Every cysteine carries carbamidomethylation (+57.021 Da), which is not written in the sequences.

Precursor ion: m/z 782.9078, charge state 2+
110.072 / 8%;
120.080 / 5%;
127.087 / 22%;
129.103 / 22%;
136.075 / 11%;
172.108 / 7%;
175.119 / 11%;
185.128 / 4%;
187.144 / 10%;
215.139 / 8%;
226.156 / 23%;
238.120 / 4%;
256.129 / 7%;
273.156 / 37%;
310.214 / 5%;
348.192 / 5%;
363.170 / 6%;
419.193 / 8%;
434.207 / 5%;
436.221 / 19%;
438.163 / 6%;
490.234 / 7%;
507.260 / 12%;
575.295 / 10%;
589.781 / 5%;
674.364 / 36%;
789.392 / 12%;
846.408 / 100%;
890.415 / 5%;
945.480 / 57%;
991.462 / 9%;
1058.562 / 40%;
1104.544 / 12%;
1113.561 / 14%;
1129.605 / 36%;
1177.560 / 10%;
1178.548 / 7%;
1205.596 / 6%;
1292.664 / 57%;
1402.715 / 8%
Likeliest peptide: TK[+43.0058]YALVGDVGGTNAR
Conf.: moderate
Competing matches: [+43.0058]-TKYALVGDVGGTNAR - very weak
Too few site-determining ions to place the modification firmly.
Annotation, taking the likeliest candidate: Imm-Y at 136.075; y1 at 175.119; int. AL at 185.128; b2-NH3 at 256.129; b2 at 273.156; int. YAL at 348.192; b3-NH3 at 419.193; b3 at 436.221; b4-NH3 at 490.234; b4 at 507.260; y6 at 575.295; y7 at 674.364; y8 at 789.392; y9 at 846.408; y10 at 945.480; y11 at 1058.562; y12 at 1129.605; y13 at 1292.664

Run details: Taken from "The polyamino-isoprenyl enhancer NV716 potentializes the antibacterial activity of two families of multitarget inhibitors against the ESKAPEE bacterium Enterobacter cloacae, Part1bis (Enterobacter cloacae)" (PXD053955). The specimen is from Enterobacter cloacae. Conditions of this sample: strain: ATCC 23355; material: cell lysate; extract: streptavidin enrichment of click-labelled proteins. Proteins were cut into peptides with trypsin. Source instrument: Q Exactive Plus. Peaks come from MaxQuant's processed lists, in which most multiply charged fragments are given as 1+.